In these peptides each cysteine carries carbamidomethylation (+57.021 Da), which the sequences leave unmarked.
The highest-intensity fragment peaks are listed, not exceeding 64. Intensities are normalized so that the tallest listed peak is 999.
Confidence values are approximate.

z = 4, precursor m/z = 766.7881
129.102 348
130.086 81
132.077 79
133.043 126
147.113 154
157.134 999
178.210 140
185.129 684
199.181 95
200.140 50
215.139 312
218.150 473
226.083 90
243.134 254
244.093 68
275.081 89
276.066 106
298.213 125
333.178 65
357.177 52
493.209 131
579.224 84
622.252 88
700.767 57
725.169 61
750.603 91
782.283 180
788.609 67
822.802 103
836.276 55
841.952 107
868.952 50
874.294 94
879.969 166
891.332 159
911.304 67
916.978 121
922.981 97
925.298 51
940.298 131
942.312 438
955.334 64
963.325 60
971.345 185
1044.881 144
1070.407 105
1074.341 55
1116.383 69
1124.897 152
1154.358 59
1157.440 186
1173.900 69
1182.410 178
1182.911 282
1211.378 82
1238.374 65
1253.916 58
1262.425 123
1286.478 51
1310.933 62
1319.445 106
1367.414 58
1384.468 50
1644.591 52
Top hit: ALLENCDCFCHDENESKCCECDAK
Certainty: 0.99
Precursor mass error: +0.0 ppm; Explained intensity: 83%; Cleavages seen: 21 of 23; Neutral mass: 3063.123 Da; Order not shown by the fragments: A1-L2, D12-E13
Annotated peaks:
| m/z | ion |
|---|---|
| 129.102 | y1-H2O |
| 130.086 | y1-NH3 |
| 133.043 | Imm-C(cam) |
| 147.113 | y1 |
| 157.134 | a2 |
| 185.129 | b2 |
| 200.140 | y2-H2O |
| 215.139 | int. LE-CO |
| 218.150 | y2 |
| 226.083 | int. EN-H2O |
| 243.134 | int. LE |
| 244.093 | int. EN |
| 275.081 | int. NC |
| 276.066 | int. CD |
| 298.213 | b3 |
| 333.178 | y3 |
| 357.177 | int. LEN |
| 493.209 | y4 |
| 579.224 | y9++ |
| 622.252 | y5 |
| 700.767 | y11++ |
| 782.283 | y6 |
| 788.609 | y18+++ |
| 822.802 | y13++ |
| 841.952 | y19+++ |
| 879.969 | y20+++ |
| 891.332 | y14++ |
| 922.981 | y21+++ |
| 942.312 | y7 |
| 971.345 | y15++ |
| 1044.881 | y16++ |
| 1070.407 | y8 |
| 1116.383 | y17-NH3++ |
| 1124.897 | y17++ |
| 1157.440 | y9 |
| 1173.900 | y18-NH3++ |
| 1182.410 | y18++ |
| 1182.911 | y18++ 13C |
| 1253.916 | y19-NH3++ |
| 1262.425 | y19++ |
| 1286.478 | y10 |
| 1310.933 | y20-NH3++ |
| 1319.445 | y20++ |
| 1644.591 | y13 |

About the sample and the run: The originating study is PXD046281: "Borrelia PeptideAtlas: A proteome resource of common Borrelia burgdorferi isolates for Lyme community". The sample is from Borreliella burgdorferi. Conditions of this sample: run type: fraction series; strain: B31-5A4; extract: total proteome, high pH reversed-phase fractionation; fraction: fraction 7.